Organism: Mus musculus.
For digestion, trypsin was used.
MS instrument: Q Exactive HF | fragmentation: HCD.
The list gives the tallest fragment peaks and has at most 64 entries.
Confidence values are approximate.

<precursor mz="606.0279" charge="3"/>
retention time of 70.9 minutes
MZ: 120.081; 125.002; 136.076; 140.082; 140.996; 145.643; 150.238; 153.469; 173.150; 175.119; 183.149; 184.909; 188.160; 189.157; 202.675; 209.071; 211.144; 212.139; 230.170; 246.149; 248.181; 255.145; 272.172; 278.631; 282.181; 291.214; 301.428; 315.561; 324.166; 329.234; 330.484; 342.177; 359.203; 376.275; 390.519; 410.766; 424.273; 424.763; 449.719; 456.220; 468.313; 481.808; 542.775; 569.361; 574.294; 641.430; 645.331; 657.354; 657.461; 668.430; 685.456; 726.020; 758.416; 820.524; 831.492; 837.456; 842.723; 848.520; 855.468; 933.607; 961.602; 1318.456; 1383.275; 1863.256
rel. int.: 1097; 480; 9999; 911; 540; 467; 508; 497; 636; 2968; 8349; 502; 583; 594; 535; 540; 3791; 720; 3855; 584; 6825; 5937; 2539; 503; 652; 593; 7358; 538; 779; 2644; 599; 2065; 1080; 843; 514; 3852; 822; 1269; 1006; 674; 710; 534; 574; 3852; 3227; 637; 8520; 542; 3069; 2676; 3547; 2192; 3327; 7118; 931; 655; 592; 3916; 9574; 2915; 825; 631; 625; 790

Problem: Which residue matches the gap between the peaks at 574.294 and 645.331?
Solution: The residue matching the gap of 71.037 is alanine (A), residue mass 71.037.

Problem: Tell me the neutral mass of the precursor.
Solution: Applying (m/z − 1.00728) × 3 yields 1815.062 Da.

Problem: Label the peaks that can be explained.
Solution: y1 +R = 175.119, y2 +P = 272.172, y3 +S = 359.203, y5 +TN = 574.294, y6 +A = 645.331, y7 +L = 758.416, y8 +P = 855.468, b4 = 685.456, b5 +Y = 848.520, b5++ = 424.763, b6 +L = 961.602, y2-NH3 = 255.145, y3-NH3 = 342.177, y4-NH3 = 456.220, y8-H2O = 837.456, b2-NH3 = 468.313, b3-NH3 = 569.361, b4-NH3 = 668.430, b5-NH3 = 831.492, a4 = 657.461, a5 = 820.524, a6 = 933.607, internal LP-CO = 183.149, internal LP = 211.144, internal PLA = 282.181, Y immonium = 136.076, whole tag = 230.170

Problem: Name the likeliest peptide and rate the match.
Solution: (+229.16)-RVTVYLPLATNSPR [0.98]

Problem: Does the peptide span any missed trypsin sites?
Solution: 1 missed: after R1.